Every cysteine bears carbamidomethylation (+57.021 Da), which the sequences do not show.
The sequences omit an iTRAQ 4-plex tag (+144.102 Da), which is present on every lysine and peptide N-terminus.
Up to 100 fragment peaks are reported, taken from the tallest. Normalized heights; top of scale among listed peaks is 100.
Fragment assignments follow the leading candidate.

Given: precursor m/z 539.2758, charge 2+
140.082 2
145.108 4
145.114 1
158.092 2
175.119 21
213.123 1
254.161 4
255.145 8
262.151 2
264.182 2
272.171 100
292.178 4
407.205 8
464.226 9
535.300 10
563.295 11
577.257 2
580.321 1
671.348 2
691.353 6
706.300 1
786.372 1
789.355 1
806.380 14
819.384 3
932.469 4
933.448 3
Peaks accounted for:
m/z 272.171: y2
m/z 175.119: y1
m/z 806.380: b6
m/z 563.295: b4
m/z 535.300: a4
m/z 464.226: b3
m/z 255.145: y2-NH3
m/z 407.205: b2
m/z 691.353: b5
m/z 145.108: intact tag
m/z 254.161: y2-H2O
m/z 292.178: b1
m/z 158.092: y1-NH3
m/z 671.348: y6
m/z 264.182: a1
m/z 786.372: y7
m/z 789.355: b6-NH3
Peptide candidates:
1. FDGVQDPR (confident, 99%)
Modified residues: only the fixed ones
Formula: C44[13C]3H72N13[15N]O15
Theoretical neutral mass: 1076.5373 Da
Error: -0.2 ppm
Backbone bonds with an ion: 7 of 7
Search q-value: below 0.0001
Organism: Mus musculus
Measured neutral mass: 1076.537 Da
Order not shown by the fragments: none

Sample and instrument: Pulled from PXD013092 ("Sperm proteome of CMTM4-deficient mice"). The sample material stems from Mus musculus. The sample: material: sperm; itraq mix: Cmtm4 knockout and wild type. The protein sample was treated with trypsin for digestion. Note that the instrument was Q Exactive.